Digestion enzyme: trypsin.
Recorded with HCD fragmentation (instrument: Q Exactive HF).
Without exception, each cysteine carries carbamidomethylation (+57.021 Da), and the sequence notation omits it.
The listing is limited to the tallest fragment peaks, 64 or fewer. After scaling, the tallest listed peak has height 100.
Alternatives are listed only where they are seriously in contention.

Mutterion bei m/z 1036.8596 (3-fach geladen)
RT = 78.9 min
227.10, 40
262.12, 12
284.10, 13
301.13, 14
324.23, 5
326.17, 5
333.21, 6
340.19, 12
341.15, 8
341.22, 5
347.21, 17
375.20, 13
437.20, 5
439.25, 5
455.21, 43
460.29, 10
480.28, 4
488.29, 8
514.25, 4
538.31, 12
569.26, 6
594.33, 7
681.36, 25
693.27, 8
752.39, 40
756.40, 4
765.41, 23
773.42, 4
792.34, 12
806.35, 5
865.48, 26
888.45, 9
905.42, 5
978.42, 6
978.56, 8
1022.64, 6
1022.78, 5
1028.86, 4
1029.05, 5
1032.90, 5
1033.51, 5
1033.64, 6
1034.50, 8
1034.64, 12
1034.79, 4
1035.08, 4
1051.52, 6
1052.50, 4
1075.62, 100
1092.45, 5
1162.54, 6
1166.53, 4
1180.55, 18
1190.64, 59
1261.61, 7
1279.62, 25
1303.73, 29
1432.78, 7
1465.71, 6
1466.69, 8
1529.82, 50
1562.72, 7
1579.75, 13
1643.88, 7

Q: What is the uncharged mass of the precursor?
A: A neutral mass of 3107.557 Da follows from (m/z − 1.00728) × 3.

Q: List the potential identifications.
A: FGGILN(+0.98)GLDYEVWNPEIDPLLASNFSVK
Reliability: 95%

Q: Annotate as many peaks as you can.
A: 1075.62 [y10] | 1190.64 [y11] | 1529.82 [y14] | 455.21 [int PEID] | 227.10 [int PE] | 752.39 [y7] | 1303.73 [y12] | 865.48 [y8] | 1279.62 [b12] | 681.36 [y6] | 765.41 [y14(2+)] | 1180.55 [b11] | 347.21 [a4] | 301.13 [int WN] | 375.20 [b4] | 1579.75 [b14] | 262.12 [b3] | 538.31 [y10(2+)] | 340.19 [int PEI] | 460.29 [a5] | 888.45 [b9] | 978.56 [y9] | 488.29 [b5] | 341.15 [int NPE] | 1643.88 [y15] | 1432.78 [y13] | 1261.61 [b12-18] | 594.33 [y5] | 1562.72 [b14-17] | 1162.54 [b11-18] | 1051.52 [b10] | 333.21 [y3] | 1465.71 [b13] | 326.17 [int IDP] | 341.22 [int GGIL] | 439.25 [int IDPL] | 324.23 [int PLL] | 480.28 [y4] | 773.42 [b8]

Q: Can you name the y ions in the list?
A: y3, y4, y5, y6, y7, y8, y9, y10, y11, y12, y13, y14 and y15.

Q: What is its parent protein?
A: Probable glycogen synthase 2 (glgA2, P72623), residues 249 to 276.